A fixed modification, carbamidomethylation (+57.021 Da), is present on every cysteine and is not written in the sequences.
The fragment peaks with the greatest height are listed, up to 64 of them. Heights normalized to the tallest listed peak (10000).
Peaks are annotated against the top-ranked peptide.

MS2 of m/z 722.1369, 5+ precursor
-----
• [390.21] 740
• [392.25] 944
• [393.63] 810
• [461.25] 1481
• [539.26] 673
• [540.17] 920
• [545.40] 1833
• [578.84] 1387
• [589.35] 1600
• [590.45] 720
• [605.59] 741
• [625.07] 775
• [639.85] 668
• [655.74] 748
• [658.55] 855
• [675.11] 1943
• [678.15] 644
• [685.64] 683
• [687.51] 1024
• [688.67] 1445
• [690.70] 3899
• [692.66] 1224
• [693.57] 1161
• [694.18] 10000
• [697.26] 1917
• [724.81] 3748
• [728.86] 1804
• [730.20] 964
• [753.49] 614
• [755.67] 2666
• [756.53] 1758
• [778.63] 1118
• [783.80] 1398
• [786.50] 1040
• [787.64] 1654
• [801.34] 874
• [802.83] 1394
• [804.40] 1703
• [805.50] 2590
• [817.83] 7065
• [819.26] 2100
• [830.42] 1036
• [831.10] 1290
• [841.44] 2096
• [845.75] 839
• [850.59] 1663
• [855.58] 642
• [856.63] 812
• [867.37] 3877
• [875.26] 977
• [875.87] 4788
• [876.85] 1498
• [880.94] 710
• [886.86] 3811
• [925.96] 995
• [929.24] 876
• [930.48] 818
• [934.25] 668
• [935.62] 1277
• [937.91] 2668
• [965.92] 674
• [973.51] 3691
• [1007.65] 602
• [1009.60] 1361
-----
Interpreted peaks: none
Assignment: not identified
Measured neutral mass: 3605.648 Da

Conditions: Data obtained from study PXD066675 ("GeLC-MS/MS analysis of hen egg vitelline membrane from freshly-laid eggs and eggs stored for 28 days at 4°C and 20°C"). Species: Gallus gallus. Sample details: strain: Lohmann Tradition laying hens; material: egg vitelline membrane; time: 28 days storage; treatment: storage at 20 °C. The proteins underwent trypsin digestion. The experiment used LTQ Orbitrap Velos as its mass spectrometer. Fragments were measured at unit resolution, so match them within 0.5 m/z.